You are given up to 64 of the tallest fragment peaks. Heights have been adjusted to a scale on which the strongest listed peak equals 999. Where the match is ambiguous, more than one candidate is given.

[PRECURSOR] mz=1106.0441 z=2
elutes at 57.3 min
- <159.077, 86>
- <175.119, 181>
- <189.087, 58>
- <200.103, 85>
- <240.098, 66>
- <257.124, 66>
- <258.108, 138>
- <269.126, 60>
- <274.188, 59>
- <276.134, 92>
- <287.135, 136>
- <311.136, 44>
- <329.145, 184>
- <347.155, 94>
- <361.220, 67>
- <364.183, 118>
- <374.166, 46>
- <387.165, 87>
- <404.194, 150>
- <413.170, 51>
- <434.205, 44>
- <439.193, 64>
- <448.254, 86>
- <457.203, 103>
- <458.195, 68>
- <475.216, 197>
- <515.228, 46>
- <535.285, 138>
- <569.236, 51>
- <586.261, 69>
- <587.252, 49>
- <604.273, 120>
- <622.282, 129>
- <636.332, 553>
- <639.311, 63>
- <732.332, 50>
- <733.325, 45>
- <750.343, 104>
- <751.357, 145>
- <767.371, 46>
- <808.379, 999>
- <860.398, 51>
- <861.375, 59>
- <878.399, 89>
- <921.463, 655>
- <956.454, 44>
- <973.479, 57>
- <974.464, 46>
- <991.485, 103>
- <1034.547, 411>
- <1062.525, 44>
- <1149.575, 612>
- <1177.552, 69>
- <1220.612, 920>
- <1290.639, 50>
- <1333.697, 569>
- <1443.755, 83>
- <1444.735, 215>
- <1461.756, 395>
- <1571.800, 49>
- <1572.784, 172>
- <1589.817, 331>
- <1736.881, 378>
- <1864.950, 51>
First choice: TSSAQFQQLADIIGDTSSSVR
Confidence: confident
Also possible: nothing close
Mods: none
Error: -3.6 ppm
Share of listed intensity explained: 91%
Species: Myxococcus xanthus
Explained peaks: 159.077 [int(SA)], 175.119 [y1], 189.087 [b2], 200.103 [int(AQ)], 257.124 [int(QQ)], 258.108 [b3-H2O], 269.126 [int(SAQ-H2O)], 274.188 [y2], 276.134 [int(QF)], 287.135 [int(SAQ)], 329.145 [b4-H2O], 347.155 [b4], 361.220 [y3], 374.166 [int(SSAQ)], 404.194 [int(QFQ)], 434.205 [int(SAQF)], 448.254 [y4], 457.203 [b5-H2O], 475.216 [b5], 535.285 [y5], 604.273 [b6-H2O], 622.282 [b6], 636.332 [y6], 732.332 [b7-H2O], 750.343 [b7], 751.357 [y7], 808.379 [y8], 860.398 [b8-H2O], 861.375 [b8-NH3], 878.399 [b8], 921.463 [y9], 973.479 [b9-H2O], 974.464 [b9-NH3], 991.485 [b9], 1034.547 [y10], 1062.525 [b10], 1149.575 [y11], 1177.552 [b11], 1220.612 [y12], 1290.639 [b12], 1333.697 [y13], 1443.755 [y14-H2O], 1444.735 [y14-NH3], 1461.756 [y14], 1571.800 [y15-H2O], 1572.784 [y15-NH3], 1589.817 [y15], 1736.881 [y16], 1864.950 [y17]

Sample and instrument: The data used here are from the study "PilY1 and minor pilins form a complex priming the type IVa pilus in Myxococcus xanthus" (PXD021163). Taxonomy: Myxococcus xanthus DK 1622. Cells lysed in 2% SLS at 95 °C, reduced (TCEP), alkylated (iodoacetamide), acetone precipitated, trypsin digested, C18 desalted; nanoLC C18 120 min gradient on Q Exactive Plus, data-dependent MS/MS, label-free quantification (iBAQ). The sample: strain: DK1622 derivative. Enzyme: trypsin.